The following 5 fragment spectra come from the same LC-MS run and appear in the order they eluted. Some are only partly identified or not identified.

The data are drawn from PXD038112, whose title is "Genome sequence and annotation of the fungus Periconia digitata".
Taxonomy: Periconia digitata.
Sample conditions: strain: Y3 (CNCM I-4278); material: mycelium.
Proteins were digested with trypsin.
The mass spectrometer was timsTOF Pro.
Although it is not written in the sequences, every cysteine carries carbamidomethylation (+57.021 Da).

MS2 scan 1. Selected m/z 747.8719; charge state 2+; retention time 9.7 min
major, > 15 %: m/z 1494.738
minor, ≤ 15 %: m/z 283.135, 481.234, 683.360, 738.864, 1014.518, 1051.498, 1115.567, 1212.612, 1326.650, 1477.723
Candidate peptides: {"PANPTPSTSPQAAQK": 0.90}
Explained intensity: 97%
Protein match: Uncharacterized protein (PDIGIT_LOCUS8722, A0A9W4UIJ0)
Species: Periconia digitata
Observed mass: 1493.729 Da
Order not fixed by the main ion series: P1-A2, P6-K15
Matched peaks:
1014.518,y(10)
1115.567,y(11)
1212.612,y(12)
1326.650,y(13)
283.135,b(3)
481.234,b(5)
738.864,prec-H2O^2
1494.738,prec

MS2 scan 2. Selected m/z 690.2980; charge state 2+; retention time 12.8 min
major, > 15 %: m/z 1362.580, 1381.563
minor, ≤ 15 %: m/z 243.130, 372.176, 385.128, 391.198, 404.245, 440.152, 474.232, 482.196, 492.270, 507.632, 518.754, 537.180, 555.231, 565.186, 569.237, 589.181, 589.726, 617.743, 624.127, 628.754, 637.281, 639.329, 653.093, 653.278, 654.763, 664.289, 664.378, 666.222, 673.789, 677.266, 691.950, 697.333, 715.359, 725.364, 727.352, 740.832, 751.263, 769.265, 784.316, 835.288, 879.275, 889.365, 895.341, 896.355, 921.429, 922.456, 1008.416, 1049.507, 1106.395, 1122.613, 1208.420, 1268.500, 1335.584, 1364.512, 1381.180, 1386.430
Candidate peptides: {"IEELPDEPEKK with an iron(III) ion in place of three protons (+52.911 Da) (unlocalised)": 0.40}
Observed mass: 1378.581 Da
Matched peaks:
404.245,y(3)
895.341,y(7)
1008.416,y(8)
569.237,y(9)^2
243.130,b(2)
372.176,b(3)
697.333,b(6)
666.222,y(5)-NH3

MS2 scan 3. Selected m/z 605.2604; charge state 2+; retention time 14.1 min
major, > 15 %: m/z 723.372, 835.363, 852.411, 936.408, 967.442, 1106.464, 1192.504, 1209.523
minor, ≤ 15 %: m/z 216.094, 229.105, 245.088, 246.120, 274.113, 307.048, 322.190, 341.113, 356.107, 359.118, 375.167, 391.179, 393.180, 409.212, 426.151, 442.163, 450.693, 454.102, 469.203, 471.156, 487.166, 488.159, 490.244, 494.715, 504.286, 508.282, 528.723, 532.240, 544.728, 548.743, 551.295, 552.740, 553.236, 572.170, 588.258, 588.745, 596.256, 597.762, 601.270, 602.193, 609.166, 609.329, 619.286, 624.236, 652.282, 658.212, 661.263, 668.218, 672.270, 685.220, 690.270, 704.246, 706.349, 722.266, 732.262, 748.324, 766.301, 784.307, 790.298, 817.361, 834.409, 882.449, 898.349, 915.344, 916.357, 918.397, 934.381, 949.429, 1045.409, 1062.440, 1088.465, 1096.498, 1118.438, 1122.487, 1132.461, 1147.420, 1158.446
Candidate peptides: {"SWTSEEVDEK": 0.99}
Explained intensity: 46%
Protein match: Glutamate dehydrogenase (PDIGIT_LOCUS11818, A0A9W4UM32)
Species: Periconia digitata
Observed mass: 1208.506 Da
Order not fixed by the main ion series: E9-K10
Matched peaks:
391.179,y(3)
490.244,y(4)
619.286,y(5)
748.324,y(6)
835.363,y(7)
936.408,y(8)
1122.487,y(9)
274.113,b(2)
375.167,b(3)
934.381,b(8)
601.270,y(5)-H2O
817.361,y(7)-H2O
918.397,y(8)-H2O
552.740,y(9)-H2O^2
553.236,y(9)-NH3^2
916.357,b(8)-H2O
1045.409,b(9)-H2O
246.120,a(2)
596.256,prec-H2O^2
1209.523,prec

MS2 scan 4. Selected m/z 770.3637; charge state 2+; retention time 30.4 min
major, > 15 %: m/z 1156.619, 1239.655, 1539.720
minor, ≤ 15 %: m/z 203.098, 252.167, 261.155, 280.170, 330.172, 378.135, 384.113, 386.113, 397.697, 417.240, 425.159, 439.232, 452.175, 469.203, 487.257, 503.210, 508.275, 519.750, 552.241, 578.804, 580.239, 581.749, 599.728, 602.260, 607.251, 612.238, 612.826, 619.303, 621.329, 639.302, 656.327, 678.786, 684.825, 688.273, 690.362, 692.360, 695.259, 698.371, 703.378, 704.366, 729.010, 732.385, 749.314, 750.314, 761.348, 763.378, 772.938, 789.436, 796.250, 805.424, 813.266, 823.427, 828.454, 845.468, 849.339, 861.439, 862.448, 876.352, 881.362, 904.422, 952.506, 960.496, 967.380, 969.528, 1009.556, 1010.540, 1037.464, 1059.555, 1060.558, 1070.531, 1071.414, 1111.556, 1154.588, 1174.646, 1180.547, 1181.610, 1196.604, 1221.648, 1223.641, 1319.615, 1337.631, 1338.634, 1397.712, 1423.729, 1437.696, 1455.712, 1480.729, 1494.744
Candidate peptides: {"TTT(ph)PVDIIDSGVNK": 0.98}
Explained intensity: 58%
Protein match: Major facilitator superfamily (MFS) profile domain-containing protein (PDIGIT_LOCUS4449, A0A9W4U8I2)
Species: Periconia digitata
Observed mass: 1538.713 Da
Order not fixed by the main ion series: D9-S10, G11-V12, N13-K14
Matched peaks:
261.155,y(2)
417.240,y(4)
619.303,y(6)
732.385,y(7)
845.468,y(8)
960.496,y(9)
1059.555,y(10)
1156.619,y(11)
578.804,y(11)^2
1337.631,y(12)
384.113,b(3)
580.239,b(5)
695.259,b(6)
487.257,y(5)-NH3
828.454,y(8)-NH3
1239.655,y(12)-H3PO4
1319.615,y(12)-H2O
1181.610,b(12)-H3PO4
552.241,a(5)
1539.720,prec
1060.558,y(10) iso1

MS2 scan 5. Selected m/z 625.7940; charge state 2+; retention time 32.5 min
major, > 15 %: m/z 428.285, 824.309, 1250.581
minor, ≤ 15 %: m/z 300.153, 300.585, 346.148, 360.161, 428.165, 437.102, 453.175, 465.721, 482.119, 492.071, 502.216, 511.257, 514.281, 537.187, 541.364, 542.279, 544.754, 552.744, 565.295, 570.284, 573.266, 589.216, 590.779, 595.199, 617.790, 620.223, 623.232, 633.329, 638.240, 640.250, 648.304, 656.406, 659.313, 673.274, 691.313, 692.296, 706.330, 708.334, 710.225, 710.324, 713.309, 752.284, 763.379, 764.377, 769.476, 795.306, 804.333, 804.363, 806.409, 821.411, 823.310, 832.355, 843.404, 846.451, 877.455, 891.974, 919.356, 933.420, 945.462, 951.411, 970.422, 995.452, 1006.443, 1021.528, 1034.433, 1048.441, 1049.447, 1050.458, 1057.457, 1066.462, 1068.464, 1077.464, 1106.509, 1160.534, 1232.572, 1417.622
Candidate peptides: {"ALDEIDIPIAK + an iron(III) ion in place of three protons (+52.911 Da) (site open)": 0.90}
Protein match: Carbamoyl phosphate synthase arginine-specific large chain, mitochondrial (PDIGIT_LOCUS4628, A0A9W4U9L6)
Species: Periconia digitata
Observed mass: 1249.573 Da
Matched peaks:
428.285,y(4)
541.364,y(5)
656.406,y(6)
769.476,y(7)
1066.462,y(9)
300.153,b(3)
482.119,b(4)
595.199,b(5)
710.225,b(6)
823.310,b(7)
933.420,y(8)-H2O
1048.441,y(9)-H2O
1049.447,y(9)-NH3
1250.581,prec
1050.458,y(9)-NH3 iso1